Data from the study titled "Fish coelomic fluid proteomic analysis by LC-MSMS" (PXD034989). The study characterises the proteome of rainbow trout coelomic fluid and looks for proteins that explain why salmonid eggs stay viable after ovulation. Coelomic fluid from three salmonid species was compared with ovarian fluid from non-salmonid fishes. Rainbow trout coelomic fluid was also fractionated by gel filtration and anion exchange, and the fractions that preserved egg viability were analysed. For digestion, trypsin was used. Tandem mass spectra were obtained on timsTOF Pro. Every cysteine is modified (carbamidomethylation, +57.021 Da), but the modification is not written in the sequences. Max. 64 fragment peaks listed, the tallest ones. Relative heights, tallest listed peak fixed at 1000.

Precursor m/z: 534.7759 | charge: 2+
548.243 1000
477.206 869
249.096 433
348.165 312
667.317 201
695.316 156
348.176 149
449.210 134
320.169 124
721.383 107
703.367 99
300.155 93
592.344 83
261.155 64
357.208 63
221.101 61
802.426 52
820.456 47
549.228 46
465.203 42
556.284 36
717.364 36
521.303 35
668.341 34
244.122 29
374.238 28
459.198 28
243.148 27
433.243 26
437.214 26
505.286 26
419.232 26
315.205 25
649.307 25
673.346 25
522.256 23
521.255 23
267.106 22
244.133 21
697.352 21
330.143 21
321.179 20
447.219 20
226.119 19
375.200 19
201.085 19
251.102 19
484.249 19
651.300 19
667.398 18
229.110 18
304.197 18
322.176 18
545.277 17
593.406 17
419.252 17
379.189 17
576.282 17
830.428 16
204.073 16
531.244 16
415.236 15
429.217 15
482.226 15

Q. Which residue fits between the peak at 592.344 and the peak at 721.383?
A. Delta = 129.039; match: glutamate (E) (residue mass 129.043).

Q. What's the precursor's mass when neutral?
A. 1067.537 Da, which is the difference m/z − 1.00728 multiplied by 2.

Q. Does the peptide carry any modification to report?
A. No modification to report.

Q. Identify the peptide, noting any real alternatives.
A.
* EAFEAFINK | fairly confident

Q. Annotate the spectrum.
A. 201.085 [b2] | 244.133 [y2-NH3] | 261.155 [y2] | 330.143 [b3-H2O] | 357.208 [y3-NH3] | 374.238 [y3] | 375.200 [internal-FIN] | 477.206 [b4] | 521.303 [y4] | 548.243 [b5] | 592.344 [y5] | 703.367 [y6-H2O] | 721.383 [y6]

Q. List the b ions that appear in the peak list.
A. b2, b4 and b5.

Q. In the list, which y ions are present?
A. y2, y3, y4, y5 and y6.

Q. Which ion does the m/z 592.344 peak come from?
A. m/z 592.344, ion y5, the last 5 residues (AFINK), charge 1+.